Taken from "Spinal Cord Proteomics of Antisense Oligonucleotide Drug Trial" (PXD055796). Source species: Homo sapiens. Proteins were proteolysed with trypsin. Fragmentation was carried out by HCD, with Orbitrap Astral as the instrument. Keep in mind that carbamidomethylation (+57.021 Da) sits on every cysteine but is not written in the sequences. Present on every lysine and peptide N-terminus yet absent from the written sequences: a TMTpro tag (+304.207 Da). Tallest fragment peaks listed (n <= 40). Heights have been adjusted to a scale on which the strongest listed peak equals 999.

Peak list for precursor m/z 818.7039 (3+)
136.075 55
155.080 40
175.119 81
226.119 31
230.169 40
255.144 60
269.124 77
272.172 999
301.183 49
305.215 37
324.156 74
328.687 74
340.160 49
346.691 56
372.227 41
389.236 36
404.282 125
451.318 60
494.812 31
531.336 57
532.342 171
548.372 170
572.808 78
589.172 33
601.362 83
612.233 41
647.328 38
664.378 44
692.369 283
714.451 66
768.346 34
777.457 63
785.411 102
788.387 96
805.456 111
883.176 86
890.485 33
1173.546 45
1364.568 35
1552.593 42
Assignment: VQCIPGNASCCDCGLADPR
Probability correct: 0.99
Alternative assignments: none
Modified residues: only the fixed ones
Elemental formula: C91[13C]7H161N29[15N]2O34S4
Calculated monoisotopic mass: 2453.0881 Da
Precursor mass error: +0.7 ppm
Backbone bonds with an ion: 8 of 18
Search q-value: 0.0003
Source protein: Arf-GAP with coiled-coil, ANK repeat and PH domain-containing protein 2 (ACAP2, Q15057)
Fragment annotation:
155.080,PG internal
175.119,y1
255.144,y2-17
269.124,PGN internal
272.172,y2
305.215,whole tag
340.160,PGNA internal
404.282,b1
532.342,b2
612.233,y10^2
664.378,a3
692.369,b3
777.457,a4
805.456,b4
1552.593,y14